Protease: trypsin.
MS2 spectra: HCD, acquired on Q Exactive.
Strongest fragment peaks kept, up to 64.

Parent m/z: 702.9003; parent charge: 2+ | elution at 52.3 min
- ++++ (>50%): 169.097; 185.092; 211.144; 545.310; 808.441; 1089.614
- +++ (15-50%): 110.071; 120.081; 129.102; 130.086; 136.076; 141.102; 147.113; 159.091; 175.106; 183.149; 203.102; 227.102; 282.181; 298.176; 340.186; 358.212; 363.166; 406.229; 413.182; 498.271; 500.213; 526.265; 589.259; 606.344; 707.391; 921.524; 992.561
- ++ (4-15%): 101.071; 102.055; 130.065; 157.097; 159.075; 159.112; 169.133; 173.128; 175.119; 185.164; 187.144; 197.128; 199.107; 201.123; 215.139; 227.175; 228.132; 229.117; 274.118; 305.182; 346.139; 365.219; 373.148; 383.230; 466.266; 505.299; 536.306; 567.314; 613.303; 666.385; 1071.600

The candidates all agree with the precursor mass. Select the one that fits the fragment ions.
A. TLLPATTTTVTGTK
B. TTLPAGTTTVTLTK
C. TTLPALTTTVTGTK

Candidate C, TTLPALTTTVTGTK.

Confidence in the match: very high
Identified fragments:
- 147.113: y1
- 305.182: y3
- 406.229: y4
- 505.299: y5
- 606.344: y6
- 707.391: y7
- 808.441: y8
- 921.524: y9
- 992.561: y10
- 1089.614: y11
- 545.310: y11++
- 203.102: b2
- 129.102: y1-H2O
- 130.086: y1-NH3
- 1071.600: y11-H2O
- 536.306: y11-H2O++
- 185.092: b2-H2O
- 298.176: b3-H2O
- 466.266: b5-H2O
- 175.106: a2
- 141.102: int PA-CO
- 159.075: int TG
- 169.097: int PA
- 173.128: int TV-CO
- 183.149: int LP-CO
- 187.144: int TL-CO
- 197.128: int TL-H2O
- 201.123: int TV
- 211.144: int LP
- 215.139: int TL
- 282.181: int LPA
- 383.230: int TLPA